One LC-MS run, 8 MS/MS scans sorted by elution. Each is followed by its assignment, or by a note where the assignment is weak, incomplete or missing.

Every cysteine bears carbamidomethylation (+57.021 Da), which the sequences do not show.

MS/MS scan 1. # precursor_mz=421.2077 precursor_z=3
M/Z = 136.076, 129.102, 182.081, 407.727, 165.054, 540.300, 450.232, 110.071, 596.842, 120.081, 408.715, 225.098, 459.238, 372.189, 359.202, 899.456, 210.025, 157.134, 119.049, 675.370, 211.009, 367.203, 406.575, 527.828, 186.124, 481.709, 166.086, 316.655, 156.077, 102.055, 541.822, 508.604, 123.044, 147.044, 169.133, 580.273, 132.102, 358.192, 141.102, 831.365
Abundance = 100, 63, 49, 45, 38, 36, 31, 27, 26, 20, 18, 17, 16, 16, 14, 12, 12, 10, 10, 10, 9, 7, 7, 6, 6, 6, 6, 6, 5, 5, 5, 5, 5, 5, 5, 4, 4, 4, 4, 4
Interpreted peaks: 182.081 y1 +Y, 225.098 b2 +SH, 316.655 b5++ +HRN, 408.715 b7++ +IA, 459.238 b8++ +T, 899.456 b8-H2O, 450.232 b8-H2O++, 110.071 Imm-H, 136.076 Imm-Y
Top hit: SHHRNIATYY (confidence 95%)
Chemical formula: C56H80N18O16; Calculated mass: 1260.6000 Da; Precursor mass error: +1.0 ppm; Cleavages seen: 5 of 9; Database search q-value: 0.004; Precursor neutral mass: 1260.601 Da

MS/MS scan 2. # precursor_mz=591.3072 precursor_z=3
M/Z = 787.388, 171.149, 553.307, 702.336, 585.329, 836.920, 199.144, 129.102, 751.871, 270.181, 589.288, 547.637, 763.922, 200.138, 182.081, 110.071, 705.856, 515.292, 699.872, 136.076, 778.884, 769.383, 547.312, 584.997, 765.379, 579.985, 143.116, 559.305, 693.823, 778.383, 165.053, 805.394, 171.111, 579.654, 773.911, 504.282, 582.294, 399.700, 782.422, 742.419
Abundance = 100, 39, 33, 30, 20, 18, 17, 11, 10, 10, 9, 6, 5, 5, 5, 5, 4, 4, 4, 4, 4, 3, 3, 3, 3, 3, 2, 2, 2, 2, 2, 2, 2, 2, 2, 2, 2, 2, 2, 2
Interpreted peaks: 182.081 y1 +Y, 769.383 y7, 589.288 y10++ +HRD, 702.336 y12++ +PE, 751.871 y13++ +V, 787.388 y14++ +A, 836.920 y15++ +V, 199.144 b2 +VV, 270.181 b3 +A, 693.823 y12-NH3++, 778.383 y14-H2O++, 171.149 a2, 143.116 VA-CO internal, 171.111 VA internal, 110.071 Imm-H, 136.076 Imm-Y, 778.884 y14-H2O++ 13C
Top hit: VVAVPEHRDRSAATTY (confidence 90%)
Chemical formula: C76H122N24O25; Calculated mass: 1770.9013 Da; Precursor mass error: -0.9 ppm; Cleavages seen: 7 of 15; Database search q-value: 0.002; Precursor neutral mass: 1770.900 Da

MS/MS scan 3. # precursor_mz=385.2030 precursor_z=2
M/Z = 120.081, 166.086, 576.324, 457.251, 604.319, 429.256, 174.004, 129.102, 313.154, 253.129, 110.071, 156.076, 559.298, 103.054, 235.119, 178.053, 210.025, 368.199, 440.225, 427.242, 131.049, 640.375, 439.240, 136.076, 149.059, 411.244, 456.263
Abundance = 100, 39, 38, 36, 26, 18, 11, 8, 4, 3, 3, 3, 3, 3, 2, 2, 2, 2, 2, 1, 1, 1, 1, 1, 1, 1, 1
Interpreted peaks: 166.086 y1 +F, 313.154 y2 +F, 457.251 b5, 604.319 b6 +F, 368.199 b4-H2O, 439.240 b5-H2O, 440.225 b5-NH3, 429.256 a5, 576.324 a6, 120.081 Imm-F
Top hit: RAASAFF (confidence 50%)
Precursor neutral mass: 768.391 Da

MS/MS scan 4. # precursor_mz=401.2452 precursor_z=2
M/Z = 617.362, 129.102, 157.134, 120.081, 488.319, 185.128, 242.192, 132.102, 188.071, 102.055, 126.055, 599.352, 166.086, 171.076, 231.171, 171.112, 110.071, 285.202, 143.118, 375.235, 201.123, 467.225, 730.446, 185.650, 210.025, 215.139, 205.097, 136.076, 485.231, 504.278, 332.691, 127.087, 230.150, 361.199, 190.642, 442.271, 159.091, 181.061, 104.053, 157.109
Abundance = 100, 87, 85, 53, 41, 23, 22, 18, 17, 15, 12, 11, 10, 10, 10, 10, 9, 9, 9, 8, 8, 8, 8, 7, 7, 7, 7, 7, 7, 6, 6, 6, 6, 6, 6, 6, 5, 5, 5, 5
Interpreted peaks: 132.102 y1 +L, 375.235 y3 +RS, 488.319 y4 +I, 617.362 y5 +E, 730.446 y6 +L, 185.128 b2 +AL, 201.123 y2-H2O, 599.352 y5-H2O, 157.134 a2, 102.055 Imm-E
Top hit: ALEIRSL (confidence 95%)
Chemical formula: C35H64N10O11; Calculated mass: 800.4756 Da; Precursor mass error: +0.3 ppm; Cleavages seen: 5 of 6; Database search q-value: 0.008; Precursor neutral mass: 800.476 Da

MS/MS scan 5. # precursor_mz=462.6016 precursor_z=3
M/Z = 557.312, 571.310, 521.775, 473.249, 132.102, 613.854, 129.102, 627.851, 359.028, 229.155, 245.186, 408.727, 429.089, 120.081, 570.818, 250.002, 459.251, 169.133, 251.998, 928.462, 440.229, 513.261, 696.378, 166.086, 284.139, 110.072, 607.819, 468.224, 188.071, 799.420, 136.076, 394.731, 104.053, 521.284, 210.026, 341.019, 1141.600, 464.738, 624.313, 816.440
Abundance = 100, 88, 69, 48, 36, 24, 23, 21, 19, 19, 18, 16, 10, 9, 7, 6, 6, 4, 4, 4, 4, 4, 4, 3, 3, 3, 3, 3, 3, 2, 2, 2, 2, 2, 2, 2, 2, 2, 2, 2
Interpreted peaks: 132.102 y1 +L, 245.186 y2 +L, 816.440 b7, 408.727 b7++, 473.249 b8++ +E, 521.775 b9++ +P, 571.310 b10++ +V, 627.851 b11++ +L, 799.420 b7-NH3, 928.462 b8-NH3, 464.738 b8-NH3++, 513.261 b9-NH3++, 120.081 Imm-F
Top hit: LRRGGFEEPVLL (confidence 90%)
Chemical formula: C63H104N18O17; Calculated mass: 1384.7827 Da; Precursor mass error: +0.2 ppm; Cleavages seen: 5 of 11; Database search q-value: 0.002; Precursor neutral mass: 1384.783 Da

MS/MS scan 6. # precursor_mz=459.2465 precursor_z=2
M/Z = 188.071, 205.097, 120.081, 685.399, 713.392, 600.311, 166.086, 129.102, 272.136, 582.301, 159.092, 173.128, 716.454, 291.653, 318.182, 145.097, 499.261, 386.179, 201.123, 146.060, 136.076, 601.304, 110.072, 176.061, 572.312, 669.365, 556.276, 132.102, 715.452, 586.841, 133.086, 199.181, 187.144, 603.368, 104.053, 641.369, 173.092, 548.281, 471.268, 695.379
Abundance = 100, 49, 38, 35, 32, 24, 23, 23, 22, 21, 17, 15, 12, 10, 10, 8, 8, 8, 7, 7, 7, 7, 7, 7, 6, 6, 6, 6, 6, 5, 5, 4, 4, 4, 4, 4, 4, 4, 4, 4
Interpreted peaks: 205.097 y1 +W, 318.182 y2 +L, 272.136 b2 +RD, 386.179 b3 +N, 499.261 b4 +L, 600.311 b5 +T, 713.392 b6 +L, 582.301 b5-H2O, 291.653 b5-H2O++, 695.379 b6-H2O, 471.268 a4, 572.312 a5, 685.399 a6, 159.092 Imm-W
Top hit: RDNLTLW (confidence 95%)
Chemical formula: C41H64N12O12; Calculated mass: 916.4767 Da; Precursor mass error: +1.9 ppm; Cleavages seen: 5 of 6; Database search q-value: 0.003; Precursor neutral mass: 916.478 Da

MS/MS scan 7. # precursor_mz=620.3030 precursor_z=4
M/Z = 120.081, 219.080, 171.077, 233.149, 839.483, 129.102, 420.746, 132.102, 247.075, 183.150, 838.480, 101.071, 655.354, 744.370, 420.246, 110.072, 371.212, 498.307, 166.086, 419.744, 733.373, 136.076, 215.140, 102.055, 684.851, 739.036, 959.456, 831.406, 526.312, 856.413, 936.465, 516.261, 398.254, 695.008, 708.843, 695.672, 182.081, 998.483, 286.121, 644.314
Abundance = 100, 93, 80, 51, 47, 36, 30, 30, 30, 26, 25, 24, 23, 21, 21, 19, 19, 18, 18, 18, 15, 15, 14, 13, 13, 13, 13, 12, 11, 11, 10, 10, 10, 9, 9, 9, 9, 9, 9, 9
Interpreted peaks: 132.102 y1 +L, 233.149 y2 +T, 247.075 b2 +DM, 516.261 b4 +IR, 744.370 b6 +ID, 831.406 b7 +S, 959.456 b8 +Q, 215.140 y2-H2O, 644.314 y11-NH3++, 219.080 a2, 498.307 IRID internal, 101.071 Imm-Q, 102.055 Imm-E, 110.072 Imm-H, 120.081 Imm-F
Top hit: DMIRIDSQTNSSHLKDEFQTL (confidence 90%)
Chemical formula: C104H168N30O38S; Calculated mass: 2477.1857 Da; Precursor mass error: -1.1 ppm; Cleavages seen: 7 of 20; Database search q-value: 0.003; Precursor neutral mass: 2477.183 Da

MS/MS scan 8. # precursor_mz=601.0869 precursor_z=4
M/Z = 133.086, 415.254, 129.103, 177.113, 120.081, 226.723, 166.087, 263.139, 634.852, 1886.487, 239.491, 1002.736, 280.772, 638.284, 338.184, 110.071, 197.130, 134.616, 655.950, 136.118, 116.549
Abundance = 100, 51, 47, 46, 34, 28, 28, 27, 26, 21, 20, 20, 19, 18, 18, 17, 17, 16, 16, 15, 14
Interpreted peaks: no ion series assigned
Top hit: no confident match
Precursor neutral mass: 2400.318 Da

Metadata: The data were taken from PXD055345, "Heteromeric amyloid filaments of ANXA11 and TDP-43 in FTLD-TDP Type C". Derived from Homo sapiens. Recorded for this sample: material: prefrontal cortex, sarkosyl-insoluble filament extract; clinical group: FTLD-TDP type C; extract: sarkosyl-insoluble, chymotrypsin digest; fraction: 3. Digest: chymotrypsin. These are HCD spectra acquired on Q Exactive Plus.